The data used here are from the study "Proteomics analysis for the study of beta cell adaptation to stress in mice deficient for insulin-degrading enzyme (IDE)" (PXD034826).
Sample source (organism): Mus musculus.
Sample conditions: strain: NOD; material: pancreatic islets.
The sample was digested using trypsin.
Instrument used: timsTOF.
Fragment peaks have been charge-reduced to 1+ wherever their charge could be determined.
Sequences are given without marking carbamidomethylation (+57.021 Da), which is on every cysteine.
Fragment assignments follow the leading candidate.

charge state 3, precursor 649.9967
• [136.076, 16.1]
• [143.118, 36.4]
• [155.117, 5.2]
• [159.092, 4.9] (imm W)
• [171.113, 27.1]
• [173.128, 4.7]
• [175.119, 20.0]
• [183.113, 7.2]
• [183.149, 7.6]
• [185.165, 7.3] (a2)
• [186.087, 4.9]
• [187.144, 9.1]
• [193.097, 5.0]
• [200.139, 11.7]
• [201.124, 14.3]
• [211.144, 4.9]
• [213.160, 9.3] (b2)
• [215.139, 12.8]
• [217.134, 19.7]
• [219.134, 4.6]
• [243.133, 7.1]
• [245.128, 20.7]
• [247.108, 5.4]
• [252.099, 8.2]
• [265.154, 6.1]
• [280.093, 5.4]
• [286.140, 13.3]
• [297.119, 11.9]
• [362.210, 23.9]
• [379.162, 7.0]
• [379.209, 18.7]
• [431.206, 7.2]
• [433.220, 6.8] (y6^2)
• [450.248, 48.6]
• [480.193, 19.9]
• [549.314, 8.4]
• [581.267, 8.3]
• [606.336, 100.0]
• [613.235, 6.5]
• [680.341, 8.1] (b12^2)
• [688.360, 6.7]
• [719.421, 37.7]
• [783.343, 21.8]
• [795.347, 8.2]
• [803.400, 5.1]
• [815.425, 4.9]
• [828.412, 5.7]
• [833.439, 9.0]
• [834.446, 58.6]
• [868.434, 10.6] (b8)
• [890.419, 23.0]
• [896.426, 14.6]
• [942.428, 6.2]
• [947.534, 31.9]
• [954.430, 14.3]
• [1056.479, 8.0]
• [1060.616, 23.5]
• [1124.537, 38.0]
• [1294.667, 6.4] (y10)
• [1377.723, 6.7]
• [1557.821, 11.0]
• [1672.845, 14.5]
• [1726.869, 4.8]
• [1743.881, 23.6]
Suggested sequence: VLDNPDLTSKEFQQWK
Posterior probability: 0.55
Runners-up: TLAFRGGGGGGLGNNGSSRGR (0.05); something unlisted (0.40)
Another sequence also explains some of the peaks.
Observed mass: 1946.968 Da